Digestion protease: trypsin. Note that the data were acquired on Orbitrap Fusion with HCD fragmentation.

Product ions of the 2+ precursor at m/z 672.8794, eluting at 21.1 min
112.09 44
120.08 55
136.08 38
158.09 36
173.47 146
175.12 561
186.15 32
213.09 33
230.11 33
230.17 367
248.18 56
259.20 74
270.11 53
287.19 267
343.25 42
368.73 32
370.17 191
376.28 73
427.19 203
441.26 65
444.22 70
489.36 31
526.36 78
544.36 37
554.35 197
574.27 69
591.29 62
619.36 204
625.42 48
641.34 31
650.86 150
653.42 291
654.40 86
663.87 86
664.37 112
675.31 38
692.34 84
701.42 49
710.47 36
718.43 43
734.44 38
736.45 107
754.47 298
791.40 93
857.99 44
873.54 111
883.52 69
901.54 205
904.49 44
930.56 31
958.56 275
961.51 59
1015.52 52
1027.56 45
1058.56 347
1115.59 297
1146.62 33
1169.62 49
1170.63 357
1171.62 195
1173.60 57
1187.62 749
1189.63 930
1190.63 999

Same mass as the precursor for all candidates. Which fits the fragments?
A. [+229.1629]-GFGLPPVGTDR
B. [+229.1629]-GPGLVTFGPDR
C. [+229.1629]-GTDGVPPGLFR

B
Matches among the b and y ions: 5 for A, 16 for B and 4 for C.

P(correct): 99%
Peak identities: y1+ +R = 175.12 | y4+ +GPD = 444.22 | y5+ +F = 591.29 | y6+ +T = 692.34 | y7+ +V = 791.40 | y8+ +L = 904.49 | y9+ +G = 961.51 | y10+ +P = 1058.56 | b1+ +[+229.1629]-G = 287.19 | b3+ +PG = 441.26 | b4+ +L = 554.35 | b5+ +V = 653.42 | b6+ +T = 754.47 | b7+ +F = 901.54 | b8+ +G = 958.56 | b10+ +PD = 1170.63 | y1-NH3+ = 158.09 | y3-NH3+ = 370.17 | y4-NH3+ = 427.19 | y5-NH3+ = 574.27 | y6-NH3+ = 675.31 | b6-H2O+ = 736.45 | b7-H2O+ = 883.52 | a1+ = 259.20 | a4+ = 526.36 | a5+ = 625.42 | a7+ = 873.54 | a8+ = 930.56 | p-H2O++ = 663.87 | p-NH3++ = 664.37 | int PD = 213.09 | int GPD = 270.11 | Imm-R-NH3 = 112.09 | Imm-F = 120.08 | cleaved tag = 230.17